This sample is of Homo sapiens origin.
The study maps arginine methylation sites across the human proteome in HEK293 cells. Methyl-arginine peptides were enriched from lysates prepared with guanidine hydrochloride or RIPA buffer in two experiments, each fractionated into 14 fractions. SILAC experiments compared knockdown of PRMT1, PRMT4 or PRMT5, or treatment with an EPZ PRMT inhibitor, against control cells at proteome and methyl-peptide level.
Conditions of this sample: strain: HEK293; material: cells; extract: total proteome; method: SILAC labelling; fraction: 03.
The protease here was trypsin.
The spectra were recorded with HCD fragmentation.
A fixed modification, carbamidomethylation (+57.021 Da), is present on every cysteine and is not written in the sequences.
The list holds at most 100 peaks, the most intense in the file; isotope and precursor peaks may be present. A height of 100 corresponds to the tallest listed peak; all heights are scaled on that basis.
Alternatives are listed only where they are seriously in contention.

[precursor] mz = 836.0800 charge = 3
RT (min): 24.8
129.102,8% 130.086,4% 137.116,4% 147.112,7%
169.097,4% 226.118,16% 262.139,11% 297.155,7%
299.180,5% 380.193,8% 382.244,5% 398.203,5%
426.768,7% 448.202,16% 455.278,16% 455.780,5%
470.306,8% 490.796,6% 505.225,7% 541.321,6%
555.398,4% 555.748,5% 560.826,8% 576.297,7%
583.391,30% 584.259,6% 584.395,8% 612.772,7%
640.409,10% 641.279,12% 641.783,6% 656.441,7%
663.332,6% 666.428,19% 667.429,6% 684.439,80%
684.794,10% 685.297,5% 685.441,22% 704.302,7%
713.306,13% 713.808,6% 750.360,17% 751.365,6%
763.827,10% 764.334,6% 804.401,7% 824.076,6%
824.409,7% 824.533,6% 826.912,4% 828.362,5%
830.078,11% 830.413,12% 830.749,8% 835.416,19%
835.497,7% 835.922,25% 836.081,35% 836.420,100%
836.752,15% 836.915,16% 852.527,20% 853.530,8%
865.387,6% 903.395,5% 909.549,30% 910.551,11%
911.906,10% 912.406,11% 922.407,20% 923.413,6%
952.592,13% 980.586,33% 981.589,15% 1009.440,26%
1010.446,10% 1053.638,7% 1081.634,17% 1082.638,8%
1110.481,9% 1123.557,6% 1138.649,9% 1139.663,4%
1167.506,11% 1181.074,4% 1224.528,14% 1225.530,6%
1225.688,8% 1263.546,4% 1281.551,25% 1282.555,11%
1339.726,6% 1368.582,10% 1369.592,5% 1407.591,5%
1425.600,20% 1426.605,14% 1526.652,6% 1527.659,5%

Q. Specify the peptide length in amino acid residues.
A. Its length is 27 residues.

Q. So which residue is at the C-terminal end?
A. Lysine, K.

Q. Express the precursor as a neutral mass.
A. The expression (m/z − 1.00728) × 3 evaluates to 2505.218 Da.

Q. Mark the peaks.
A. y1-H2O 129.102 | y1-NH3 130.086 | y1 147.112 | int PA 169.097 | int PAG 226.118 | y2 262.139 | int PAGA 297.155 | b7-H2O++ 382.244 | int PAGAT 398.203 | b8++ 426.768 | y4 448.202 | b9++ 455.278 | b9++ 13C 455.780 | b4 470.306 | b10++ 490.796 | y10++ 505.225 | b11++ 541.321 | a5 555.398 | y11++ 555.748 | b12-H2O++ 560.826 | y5 576.297 | b5 583.391 | y12++ 584.259 | b5 13C 584.395 | y13++ 612.772 | y14++ 641.279 | y14++ 13C 641.783 | a6 656.441 | y6 663.332 | b6-H2O 666.428 | b6-H2O 13C 667.429 | b6 684.439 | y15++ 684.794 | y15++ 13C 685.297 | b6 13C 685.441 | y16-H2O++ 704.302 | y16++ 713.306 | y16++ 13C 713.808 | y7 750.360 | y7 13C 751.365 | y17++ 763.827 | y17++ 13C 764.334 | a8 824.533 | precursor-H2O+++ 830.078 | precursor-H2O+++ 13C 830.413 | precursor-H2O+++ 13C2 830.749 | precursor+++ 836.081 | precursor+++ 13C 836.420 | precursor+++ 13C2 836.752 | b8 852.527 | b8 13C 853.530 | y8 865.387 | y21-NH3++ 903.395 | b9 909.549 | b9 13C 910.551 | y21++ 911.906 | y21++ 13C 912.406 | y9 922.407 | y9 13C 923.413 | a10 952.592 | b10 980.586 | b10 13C 981.589 | y10 1009.440 | y10 13C 1010.446 | a11 1053.638 | b11 1081.634 | b11 13C 1082.638 | y11 1110.481 | b12 1138.649 | b12 13C 1139.663 | y12 1167.506 | y13 1224.528 | y13 13C 1225.530 | b13 1225.688 | y14-H2O 1263.546 | y14 1281.551 | y14 13C 1282.555 | b15 1339.726 | y15 1368.582 | y15 13C 1369.592 | y16-H2O 1407.591 | y16 1425.600 | y16 13C 1426.605 | y17 1526.652 | y17 13C 1527.659

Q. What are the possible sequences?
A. RVTLLTPAGATGSGGGTSGDSSKGEDK (99%)

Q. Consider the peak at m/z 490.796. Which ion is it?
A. m/z 490.796 is identified as b10++, representing the first 10 residues (RVTLLTPAGA), charge 2+.

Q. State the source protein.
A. Regulator of nonsense transcripts 3B (UPF3B, Q9BZI7), residues 13 to 39.

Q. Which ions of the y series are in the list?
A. y1, y2, y4, y5, y6, y7, y8, y9, y10, y11, y12, y13, y14, y15, y16, y17 and y21.